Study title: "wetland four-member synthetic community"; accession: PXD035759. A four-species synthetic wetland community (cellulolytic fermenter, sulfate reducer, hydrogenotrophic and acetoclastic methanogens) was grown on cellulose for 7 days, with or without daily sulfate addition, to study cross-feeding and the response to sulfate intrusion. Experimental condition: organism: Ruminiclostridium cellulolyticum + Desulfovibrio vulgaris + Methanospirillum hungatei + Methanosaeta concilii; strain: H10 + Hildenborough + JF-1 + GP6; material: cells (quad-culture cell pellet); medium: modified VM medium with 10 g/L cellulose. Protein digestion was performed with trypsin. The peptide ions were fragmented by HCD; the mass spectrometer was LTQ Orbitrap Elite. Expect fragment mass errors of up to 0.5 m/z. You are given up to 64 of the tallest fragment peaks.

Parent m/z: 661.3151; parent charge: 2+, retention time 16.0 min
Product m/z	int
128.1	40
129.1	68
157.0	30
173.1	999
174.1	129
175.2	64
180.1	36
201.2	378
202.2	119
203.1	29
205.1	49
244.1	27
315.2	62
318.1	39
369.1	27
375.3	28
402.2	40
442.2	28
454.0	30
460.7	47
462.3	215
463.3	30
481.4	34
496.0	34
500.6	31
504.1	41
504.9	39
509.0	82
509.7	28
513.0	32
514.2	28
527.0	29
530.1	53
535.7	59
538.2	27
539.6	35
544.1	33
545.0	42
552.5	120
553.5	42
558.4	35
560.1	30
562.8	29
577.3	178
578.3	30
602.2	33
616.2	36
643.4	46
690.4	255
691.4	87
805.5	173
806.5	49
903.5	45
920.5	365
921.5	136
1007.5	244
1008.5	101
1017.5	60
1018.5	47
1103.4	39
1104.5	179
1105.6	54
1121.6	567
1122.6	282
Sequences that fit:
* TVNSDDIDSTVR, secure, 99%
Chemical formula: C52H88N16O24; Precursor error: -0.1 ppm; Matched intensity: 74%; Backbone bonds with an ion: 9 of 11
Identified fragments: 173.1 a2+ | 175.2 y1+ | 201.2 b2+ | 315.2 b3+ | 375.3 y3+ | 402.2 b4+ | 460.7 y8++ | 462.3 y4+ | 463.3 y4+ isotope | 552.5 y10-H2O++ | 577.3 y5+ | 578.3 y5+ isotope | 690.4 y6+ | 691.4 y6+ isotope | 805.5 y7+ | 806.5 y7+ isotope | 903.5 y8-NH3+ | 920.5 y8+ | 921.5 y8+ isotope | 1007.5 y9+ | 1008.5 y9+ isotope | 1104.5 y10-NH3+ | 1105.6 y10-NH3+ isotope | 1121.6 y10+ | 1122.6 y10+ isotope